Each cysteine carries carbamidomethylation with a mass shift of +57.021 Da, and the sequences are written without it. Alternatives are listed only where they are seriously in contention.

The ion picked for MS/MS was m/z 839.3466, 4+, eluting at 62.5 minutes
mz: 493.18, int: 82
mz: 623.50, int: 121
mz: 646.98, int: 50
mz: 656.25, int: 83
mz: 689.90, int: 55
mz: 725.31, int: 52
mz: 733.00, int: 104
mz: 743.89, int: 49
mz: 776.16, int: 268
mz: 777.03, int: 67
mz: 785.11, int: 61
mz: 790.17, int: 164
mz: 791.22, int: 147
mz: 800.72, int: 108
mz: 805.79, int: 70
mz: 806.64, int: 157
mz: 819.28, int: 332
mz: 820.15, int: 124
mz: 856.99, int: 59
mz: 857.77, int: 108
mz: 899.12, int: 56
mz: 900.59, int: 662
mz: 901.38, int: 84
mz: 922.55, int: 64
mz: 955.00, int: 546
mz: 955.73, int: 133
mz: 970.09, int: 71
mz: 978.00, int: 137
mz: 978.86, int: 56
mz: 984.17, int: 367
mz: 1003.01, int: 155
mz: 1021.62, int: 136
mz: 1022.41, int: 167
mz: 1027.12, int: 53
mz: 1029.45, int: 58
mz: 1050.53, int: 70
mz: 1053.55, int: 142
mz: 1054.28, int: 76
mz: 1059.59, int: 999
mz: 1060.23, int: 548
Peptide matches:
#1 KKS(+79.97)PAT(+79.97)PQAKPDGAAGMAAEEEEDEYSGGLC (0.80)
Observed mass: 3353.357 Da
What each peak is:
mz: 493.18, int: 82 = y5
mz: 623.50, int: 121 = b18+++
mz: 646.98, int: 50 = none
mz: 656.25, int: 83 = y6
mz: 689.90, int: 55 = none
mz: 725.31, int: 52 = none
mz: 733.00, int: 104 = none
mz: 743.89, int: 49 = none
mz: 776.16, int: 268 = b22+++
mz: 777.03, int: 67 = none
mz: 785.11, int: 61 = none
mz: 790.17, int: 164 = none
mz: 791.22, int: 147 = none
mz: 800.72, int: 108 = none
mz: 805.79, int: 70 = none
mz: 806.64, int: 157 = none
mz: 819.28, int: 332 = b23+++
mz: 820.15, int: 124 = none
mz: 856.99, int: 59 = none
mz: 857.77, int: 108 = none
mz: 899.12, int: 56 = b17++
mz: 900.59, int: 662 = none
mz: 901.38, int: 84 = none
mz: 922.55, int: 64 = none
mz: 955.00, int: 546 = b26+++
mz: 955.73, int: 133 = none
mz: 970.09, int: 71 = none
mz: 978.00, int: 137 = none
mz: 978.86, int: 56 = none
mz: 984.17, int: 367 = b27+++
mz: 1003.01, int: 155 = b28+++
mz: 1021.62, int: 136 = none
mz: 1022.41, int: 167 = none
mz: 1027.12, int: 53 = none
mz: 1029.45, int: 58 = y9
mz: 1050.53, int: 70 = none
mz: 1053.55, int: 142 = none
mz: 1054.28, int: 76 = none
mz: 1059.59, int: 999 = b30+++
mz: 1060.23, int: 548 = none

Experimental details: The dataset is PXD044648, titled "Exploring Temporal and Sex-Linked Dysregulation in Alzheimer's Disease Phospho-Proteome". The specimen is from Mus musculus. Experimental condition: material: hippocampus; time: 9 months of age; extract: TiO2-enriched phosphopeptides. Proteins were subjected to digestion with trypsin. The instrument in this experiment was LTQ Orbitrap Elite; ions were fragmented by CID. MS2 resolution: low (0.5 m/z tolerance).